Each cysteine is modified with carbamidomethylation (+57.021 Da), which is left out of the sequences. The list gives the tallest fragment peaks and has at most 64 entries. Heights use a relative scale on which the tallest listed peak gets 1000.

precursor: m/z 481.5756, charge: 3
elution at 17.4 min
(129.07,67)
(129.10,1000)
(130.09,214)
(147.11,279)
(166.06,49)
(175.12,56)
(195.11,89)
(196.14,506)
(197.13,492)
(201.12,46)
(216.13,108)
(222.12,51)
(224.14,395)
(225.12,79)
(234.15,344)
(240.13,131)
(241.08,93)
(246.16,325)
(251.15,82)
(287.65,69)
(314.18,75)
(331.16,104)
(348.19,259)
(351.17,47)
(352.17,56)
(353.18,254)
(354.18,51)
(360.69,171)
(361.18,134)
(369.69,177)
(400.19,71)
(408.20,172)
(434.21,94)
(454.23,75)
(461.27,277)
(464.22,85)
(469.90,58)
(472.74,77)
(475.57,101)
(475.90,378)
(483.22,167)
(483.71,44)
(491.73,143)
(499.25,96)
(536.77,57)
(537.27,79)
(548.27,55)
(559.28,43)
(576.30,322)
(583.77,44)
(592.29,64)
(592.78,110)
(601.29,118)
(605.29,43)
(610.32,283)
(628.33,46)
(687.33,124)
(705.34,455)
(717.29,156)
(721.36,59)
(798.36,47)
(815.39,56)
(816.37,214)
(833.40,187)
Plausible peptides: {"QLE[Dehydrated]EKQEDLNSK": "50%", "QLEE[Dehydrated]KQEDLNSK": "35%"}
Fragment ions (best match): y1-H2O = 129.10, y1-NH3 = 130.09, y1 = 147.11, y2-H2O = 216.13, b2-H2O = 224.14, b2-NH3 = 225.12, y2 = 234.15, internal E[Dehydrated]E = 241.08, y3-NH3 = 331.16, y3 = 348.19, b3 = 353.18, b6-H2O^2 = 360.69, b6-NH3^2 = 361.18, b6^2 = 369.69, y7-H2O^2 = 408.20, b7^2 = 434.21, y4 = 461.27, y8-NH3^2 = 472.74, precursor-H2O^3 = 475.57, precursor-NH3^3 = 475.90, b8^2 = 491.73, y9-H2O^2 = 536.77, b9^2 = 548.27, y5-NH3 = 559.28, y5 = 576.30, y10-H2O^2 = 592.29, y10-NH3^2 = 592.78, y10^2 = 601.29, b10^2 = 605.29, b5 = 610.32, y6-H2O = 687.33, y6 = 705.34, y7-H2O = 815.39, y7-NH3 = 816.37, y7 = 833.40

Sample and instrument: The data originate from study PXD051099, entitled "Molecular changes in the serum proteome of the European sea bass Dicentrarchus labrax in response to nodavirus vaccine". The sample under study is from Dicentrarchus labrax. Sample conditions: material: blood serum. Digestion enzyme: trypsin. The data come from Orbitrap Exploris 480.